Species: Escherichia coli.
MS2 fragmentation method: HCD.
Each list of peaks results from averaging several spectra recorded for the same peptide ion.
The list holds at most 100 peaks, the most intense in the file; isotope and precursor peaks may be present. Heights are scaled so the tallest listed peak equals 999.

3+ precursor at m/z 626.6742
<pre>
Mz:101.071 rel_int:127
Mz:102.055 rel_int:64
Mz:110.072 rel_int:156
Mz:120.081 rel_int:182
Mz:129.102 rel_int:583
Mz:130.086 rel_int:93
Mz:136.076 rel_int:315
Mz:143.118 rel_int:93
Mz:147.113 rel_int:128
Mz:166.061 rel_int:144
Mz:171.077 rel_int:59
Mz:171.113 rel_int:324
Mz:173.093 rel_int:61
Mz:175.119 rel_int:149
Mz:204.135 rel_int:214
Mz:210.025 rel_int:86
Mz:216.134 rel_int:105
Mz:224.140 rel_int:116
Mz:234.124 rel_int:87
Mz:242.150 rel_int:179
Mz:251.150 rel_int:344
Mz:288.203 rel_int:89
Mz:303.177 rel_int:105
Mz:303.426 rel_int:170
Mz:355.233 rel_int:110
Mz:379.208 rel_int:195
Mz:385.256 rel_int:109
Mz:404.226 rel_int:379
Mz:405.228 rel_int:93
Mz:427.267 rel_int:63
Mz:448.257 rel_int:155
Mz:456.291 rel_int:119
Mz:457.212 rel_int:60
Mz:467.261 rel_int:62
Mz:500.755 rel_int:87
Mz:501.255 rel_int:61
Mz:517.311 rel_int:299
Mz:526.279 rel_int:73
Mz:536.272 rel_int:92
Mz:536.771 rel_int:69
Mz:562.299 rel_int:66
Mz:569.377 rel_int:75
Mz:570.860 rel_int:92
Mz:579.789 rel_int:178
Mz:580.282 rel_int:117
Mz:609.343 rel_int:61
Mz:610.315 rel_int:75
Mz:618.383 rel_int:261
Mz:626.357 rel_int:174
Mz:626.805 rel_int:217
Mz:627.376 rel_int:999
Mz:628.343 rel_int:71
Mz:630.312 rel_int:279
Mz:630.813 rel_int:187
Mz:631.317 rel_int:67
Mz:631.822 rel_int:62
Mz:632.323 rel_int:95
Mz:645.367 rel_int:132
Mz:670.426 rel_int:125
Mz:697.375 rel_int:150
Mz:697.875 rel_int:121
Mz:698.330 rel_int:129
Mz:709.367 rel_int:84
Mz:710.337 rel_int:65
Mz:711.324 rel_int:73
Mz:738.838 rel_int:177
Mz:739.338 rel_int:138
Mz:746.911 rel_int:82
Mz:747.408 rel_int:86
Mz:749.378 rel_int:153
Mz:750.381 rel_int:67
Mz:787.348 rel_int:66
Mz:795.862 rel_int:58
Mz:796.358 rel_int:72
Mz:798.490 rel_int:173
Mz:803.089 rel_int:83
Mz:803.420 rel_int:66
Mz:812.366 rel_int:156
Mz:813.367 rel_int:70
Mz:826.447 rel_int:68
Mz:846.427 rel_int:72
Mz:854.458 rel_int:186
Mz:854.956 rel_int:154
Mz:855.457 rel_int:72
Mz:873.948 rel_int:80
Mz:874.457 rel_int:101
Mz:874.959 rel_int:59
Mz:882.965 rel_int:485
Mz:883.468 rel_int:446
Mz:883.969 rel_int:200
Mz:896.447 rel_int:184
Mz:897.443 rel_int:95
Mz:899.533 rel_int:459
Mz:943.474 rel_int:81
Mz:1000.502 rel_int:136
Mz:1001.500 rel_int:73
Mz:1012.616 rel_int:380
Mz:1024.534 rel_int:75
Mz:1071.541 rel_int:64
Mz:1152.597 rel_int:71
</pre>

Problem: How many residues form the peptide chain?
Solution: 18 amino acid residues.

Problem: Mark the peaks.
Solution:
175.119	y1
288.203	y2
749.378	y7
896.447	y8
1024.534	y9
1152.597	y10
697.375	y12²⁺
746.911	y13²⁺
882.965	y17²⁺
171.113	b2
632.323	y11-NH3²⁺
873.948	y17-H2O²⁺
874.457	y17-NH3²⁺
467.261	b6-H2O
628.343	b13-H2O²⁺
143.118	a2
404.226	QKF internal
101.071	imm(Q)
102.055	imm(E)
120.081	imm(F)
405.228	QKF internal M+1
697.875	y12²⁺ M+1
747.408	y13²⁺ M+1
750.381	y7 M+1
874.959	y17-NH3²⁺ M+1
883.468	y17²⁺ M+1
883.969	y17²⁺ M+2
897.443	y8 M+1

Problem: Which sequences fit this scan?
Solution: LGGGTVLQQKFGSTSELR
Probability correct: 99%

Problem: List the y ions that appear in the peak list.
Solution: y1, y2, y7, y8, y9, y10, y12, y13 and y17.